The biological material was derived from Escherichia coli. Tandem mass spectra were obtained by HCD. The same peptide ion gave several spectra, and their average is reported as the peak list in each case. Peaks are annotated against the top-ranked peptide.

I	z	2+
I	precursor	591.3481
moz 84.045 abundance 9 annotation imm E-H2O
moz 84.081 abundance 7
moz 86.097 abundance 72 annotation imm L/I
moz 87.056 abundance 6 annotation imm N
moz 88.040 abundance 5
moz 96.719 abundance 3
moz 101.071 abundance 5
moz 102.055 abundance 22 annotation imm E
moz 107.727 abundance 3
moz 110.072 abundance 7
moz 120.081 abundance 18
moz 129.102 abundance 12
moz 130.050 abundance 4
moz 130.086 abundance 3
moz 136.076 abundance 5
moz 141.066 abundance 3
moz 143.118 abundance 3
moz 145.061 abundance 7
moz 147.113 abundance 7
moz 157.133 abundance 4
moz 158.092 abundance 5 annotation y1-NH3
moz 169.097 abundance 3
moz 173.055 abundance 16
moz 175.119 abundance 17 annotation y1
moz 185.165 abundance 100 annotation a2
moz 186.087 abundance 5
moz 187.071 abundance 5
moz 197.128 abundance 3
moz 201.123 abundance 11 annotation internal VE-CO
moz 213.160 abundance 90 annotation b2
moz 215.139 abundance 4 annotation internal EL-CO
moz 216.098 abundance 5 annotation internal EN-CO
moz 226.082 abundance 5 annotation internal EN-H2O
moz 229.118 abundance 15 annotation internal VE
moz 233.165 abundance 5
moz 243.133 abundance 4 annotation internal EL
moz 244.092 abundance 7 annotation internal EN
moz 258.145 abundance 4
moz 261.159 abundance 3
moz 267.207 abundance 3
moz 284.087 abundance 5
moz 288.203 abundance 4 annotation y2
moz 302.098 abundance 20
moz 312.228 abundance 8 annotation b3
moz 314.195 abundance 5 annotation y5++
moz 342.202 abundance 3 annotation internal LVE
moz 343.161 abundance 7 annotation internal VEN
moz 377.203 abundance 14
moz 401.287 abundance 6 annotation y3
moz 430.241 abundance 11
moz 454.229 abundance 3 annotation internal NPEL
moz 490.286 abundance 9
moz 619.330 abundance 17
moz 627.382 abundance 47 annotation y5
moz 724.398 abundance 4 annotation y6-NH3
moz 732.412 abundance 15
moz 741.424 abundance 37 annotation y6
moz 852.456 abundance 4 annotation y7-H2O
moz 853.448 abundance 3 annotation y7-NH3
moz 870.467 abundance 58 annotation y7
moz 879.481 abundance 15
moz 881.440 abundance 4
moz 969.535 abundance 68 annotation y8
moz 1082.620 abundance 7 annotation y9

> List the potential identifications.
VLVENPELIR - 0.99

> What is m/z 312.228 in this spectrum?
The peak at m/z 312.228 is assigned to b3, which represents the first 3 residues (VLV), charge 1+.

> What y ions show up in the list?
y1, y2, y3, y5, y6, y7, y8 and y9.

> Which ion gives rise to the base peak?
Peak m/z 185.165 -> a2: the first 2 residues (VL), charge 1+, minus CO.